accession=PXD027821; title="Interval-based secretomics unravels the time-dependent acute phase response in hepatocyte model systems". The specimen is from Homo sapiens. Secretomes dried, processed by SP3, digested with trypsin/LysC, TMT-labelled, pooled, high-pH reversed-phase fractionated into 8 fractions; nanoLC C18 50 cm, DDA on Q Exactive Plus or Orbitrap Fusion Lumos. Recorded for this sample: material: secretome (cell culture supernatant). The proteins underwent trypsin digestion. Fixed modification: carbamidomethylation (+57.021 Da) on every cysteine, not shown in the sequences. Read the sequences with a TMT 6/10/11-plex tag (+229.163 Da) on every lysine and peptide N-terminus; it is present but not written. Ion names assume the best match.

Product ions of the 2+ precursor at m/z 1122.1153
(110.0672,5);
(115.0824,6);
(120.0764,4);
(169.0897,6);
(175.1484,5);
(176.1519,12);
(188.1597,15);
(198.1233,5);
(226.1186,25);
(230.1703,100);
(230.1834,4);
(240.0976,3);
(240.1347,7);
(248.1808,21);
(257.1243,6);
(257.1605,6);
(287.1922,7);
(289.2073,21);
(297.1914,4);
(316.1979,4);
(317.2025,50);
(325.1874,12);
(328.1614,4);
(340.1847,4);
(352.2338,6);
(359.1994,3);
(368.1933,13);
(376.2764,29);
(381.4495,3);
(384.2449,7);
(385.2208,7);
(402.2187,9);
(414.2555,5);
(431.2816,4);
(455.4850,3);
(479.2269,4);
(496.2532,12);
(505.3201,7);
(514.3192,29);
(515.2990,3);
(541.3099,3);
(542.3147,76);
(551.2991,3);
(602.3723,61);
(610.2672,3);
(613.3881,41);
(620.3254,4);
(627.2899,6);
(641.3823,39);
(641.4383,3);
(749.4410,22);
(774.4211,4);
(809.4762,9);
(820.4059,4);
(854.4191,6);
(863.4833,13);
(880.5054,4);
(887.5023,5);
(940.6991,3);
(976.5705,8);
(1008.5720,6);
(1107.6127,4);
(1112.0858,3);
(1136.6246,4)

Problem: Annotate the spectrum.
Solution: y1 +K at 376.2764, y2 +E at 505.3201, y3 +P at 602.3723, y4 +F at 749.4410, y5 +N at 863.4833, y6 +L at 976.5705, y7 +M at 1107.6127, b1 +S at 317.2025, b2 +P at 414.2555, b3 +Q at 542.3147, b4 +V at 641.3823, b6 +PA at 809.4762, b7 +A at 880.5054, b8 +Q at 1008.5720, b9 +Q at 1136.6246, a1 at 289.2073, a3 at 514.3192, a4 at 613.3881, internal-PQ-CO at 198.1233, internal-PQ at 226.1186, internal-PAA at 240.1347, internal-QQ at 257.1243, internal-PQV at 325.1874, internal-AQQ at 328.1614, internal-PAAQ at 368.1933, internal-PAAQQ at 496.2532, internal-PAAQQM at 627.2899, cleaved tag at 230.1703

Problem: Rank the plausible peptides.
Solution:
- SPQVPAAQQMLNFPEK: 99%